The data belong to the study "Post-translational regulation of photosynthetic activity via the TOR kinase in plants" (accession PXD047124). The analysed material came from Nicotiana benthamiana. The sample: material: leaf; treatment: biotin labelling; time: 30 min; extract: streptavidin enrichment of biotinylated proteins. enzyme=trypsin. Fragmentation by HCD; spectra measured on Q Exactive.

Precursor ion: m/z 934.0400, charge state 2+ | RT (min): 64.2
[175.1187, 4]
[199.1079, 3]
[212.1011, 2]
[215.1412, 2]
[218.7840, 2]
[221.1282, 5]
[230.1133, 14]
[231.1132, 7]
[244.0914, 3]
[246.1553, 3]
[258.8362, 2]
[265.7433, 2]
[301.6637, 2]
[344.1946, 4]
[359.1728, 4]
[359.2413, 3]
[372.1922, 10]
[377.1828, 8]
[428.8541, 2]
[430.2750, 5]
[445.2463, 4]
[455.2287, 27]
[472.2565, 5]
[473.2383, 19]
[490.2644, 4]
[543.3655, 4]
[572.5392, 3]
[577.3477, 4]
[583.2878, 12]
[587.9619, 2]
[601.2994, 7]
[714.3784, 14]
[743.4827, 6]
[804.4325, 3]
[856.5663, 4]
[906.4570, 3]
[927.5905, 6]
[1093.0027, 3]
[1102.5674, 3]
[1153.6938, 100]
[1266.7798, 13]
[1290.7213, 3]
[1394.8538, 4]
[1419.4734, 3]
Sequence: (-17.03)-QLFTQLPEALSLLALAR 99%
Mods: cyclisation to pyroglutamate on the N-terminus
Chemical formula: C87H143N21O24
Calculated mass: 1866.0615 Da
Error: +2.1 ppm
Backbone bonds with an ion: 12 of 16
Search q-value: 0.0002
Annotated peaks: 175.12 -> y1+, 246.16 -> y2+, 359.24 -> y3+, 430.28 -> y4+, 543.37 -> y5+, 743.48 -> y7+, 856.57 -> y8+, 927.59 -> y9+, 1153.69 -> y11+, 577.35 -> y11++, 1266.78 -> y12+, 1394.85 -> y13+, 372.19 -> b3+, 473.24 -> b4+, 601.30 -> b5+, 714.38 -> b6+, 455.23 -> b4-H2O+, 583.29 -> b5-H2O+, 344.19 -> a3+, 445.25 -> a4+, 212.10 -> int(TQ-H2O), 230.11 -> int(TQ), 359.17 -> int(FTQ-H2O), 377.18 -> int(FTQ), 490.26 -> int(LFTQ)